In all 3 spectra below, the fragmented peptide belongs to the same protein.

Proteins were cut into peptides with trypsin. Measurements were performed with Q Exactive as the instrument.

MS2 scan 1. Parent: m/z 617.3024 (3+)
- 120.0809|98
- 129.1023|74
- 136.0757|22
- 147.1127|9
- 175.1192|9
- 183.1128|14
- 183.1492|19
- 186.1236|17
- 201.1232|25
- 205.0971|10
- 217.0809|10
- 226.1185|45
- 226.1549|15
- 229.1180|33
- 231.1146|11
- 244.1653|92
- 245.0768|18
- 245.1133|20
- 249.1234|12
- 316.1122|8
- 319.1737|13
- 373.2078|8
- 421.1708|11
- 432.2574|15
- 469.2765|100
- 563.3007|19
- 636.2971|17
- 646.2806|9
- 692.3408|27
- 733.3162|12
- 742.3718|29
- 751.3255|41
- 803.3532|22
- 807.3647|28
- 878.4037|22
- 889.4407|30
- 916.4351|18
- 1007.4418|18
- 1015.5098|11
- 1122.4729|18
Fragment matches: 147.1127: y1 +K; 244.1653: y2 +P; 469.2765: y4 +PQ; 742.3718: y7 +GTD; 889.4407: y8 +F; 186.1236: b2 +GK; 636.2971: b6; 751.3255: b7 +D; 129.1023: y1-18; 226.1549: y2-18; 120.0809: b3-18^2; 733.3162: b7-18; 205.0971: internal FG; 217.0809: internal TD; 226.1185: internal PQ; 421.1708: internal FGTD; 136.0757: imm Y
Putative peptide: GKAYTDDPIFGTDPQPK (99%)

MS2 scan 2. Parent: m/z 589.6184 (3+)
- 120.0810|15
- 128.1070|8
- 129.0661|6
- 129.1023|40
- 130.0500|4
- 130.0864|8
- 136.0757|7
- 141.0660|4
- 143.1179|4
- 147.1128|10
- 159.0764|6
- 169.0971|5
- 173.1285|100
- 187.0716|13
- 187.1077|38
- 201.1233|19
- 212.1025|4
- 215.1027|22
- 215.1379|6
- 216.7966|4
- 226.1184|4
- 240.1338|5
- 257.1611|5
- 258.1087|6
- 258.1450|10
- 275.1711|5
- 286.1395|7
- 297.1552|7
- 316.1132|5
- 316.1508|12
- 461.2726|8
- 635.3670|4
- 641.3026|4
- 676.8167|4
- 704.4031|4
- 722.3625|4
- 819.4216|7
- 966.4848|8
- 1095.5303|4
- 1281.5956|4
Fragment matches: 147.1128: y1 +K; 275.1711: y2 +Q; 461.2726: y4 +SV; 819.4216: y7 +DDK; 966.4848: y8 +F; 1095.5303: y9 +E; 1281.5956: y11 +GE; 641.3026: y11^2; 676.8167: y12^2 +A; 201.1233: b2 +TV; 316.1508: b3 +D; 129.1023: y1-18; 130.0864: y1-17; 257.1611: y2-18; 258.1450: y2-17; 173.1285: a2; 129.0661: internal AG; 159.0764: internal GE-28; 169.0971: internal SV-18; 187.0716: internal GE; 187.1077: internal SV; 215.1027: internal VD; 258.1087: internal AGE; 286.1395: internal DVA; 316.1132: internal GEE; 120.0810: imm F
Putative peptide: TVDVAGEEFDDKSVQK (99%)

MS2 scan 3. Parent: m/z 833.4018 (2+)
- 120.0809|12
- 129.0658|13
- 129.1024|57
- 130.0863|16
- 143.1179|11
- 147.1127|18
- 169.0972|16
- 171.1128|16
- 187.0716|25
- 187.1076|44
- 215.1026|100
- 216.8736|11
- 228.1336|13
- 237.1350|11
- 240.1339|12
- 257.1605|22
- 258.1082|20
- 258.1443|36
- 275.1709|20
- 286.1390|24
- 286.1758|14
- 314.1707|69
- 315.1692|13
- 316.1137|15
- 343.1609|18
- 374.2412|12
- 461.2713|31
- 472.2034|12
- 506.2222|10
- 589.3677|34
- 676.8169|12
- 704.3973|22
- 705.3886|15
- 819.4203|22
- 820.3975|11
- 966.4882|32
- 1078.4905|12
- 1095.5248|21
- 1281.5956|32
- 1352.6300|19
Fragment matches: 147.1127: y1 +K; 275.1709: y2 +Q; 374.2412: y3 +V; 461.2713: y4 +S; 589.3677: y5 +K; 704.3973: y6 +D; 819.4203: y7 +D; 966.4882: y8 +F; 1095.5248: y9 +E; 1281.5956: y11 +GE; 1352.6300: y12 +A; 676.8169: y12^2; 215.1026: b2 +VD; 314.1707: b3 +V; 129.1024: y1-18; 130.0863: y1-17; 257.1605: y2-18; 258.1443: y2-17; 187.1076: a2; 286.1758: a3; 129.0658: internal AG; 143.1179: internal VA-28; 171.1128: internal VA; 187.0716: internal GE; 228.1336: internal VQ; 258.1082: internal AGE; 286.1390: internal DVA; 316.1137: internal GEE; 343.1609: internal DVAG; 506.2222: internal FDDK; 120.0809: imm F
Putative peptide: VDVAGEEFDDKSVQK (99%)

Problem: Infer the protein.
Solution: Extracellular metalloprotease (CC77DRAFT_1040447, A0A177DM86, Alternaria alternata).

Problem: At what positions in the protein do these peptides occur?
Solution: GKAYTDDPIFGTDPQPK (238-254), TVDVAGEEFDDKSVQK (321-336), VDVAGEEFDDKSVQK (322-336).

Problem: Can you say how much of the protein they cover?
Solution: A total of 33 of 353 residues (9%).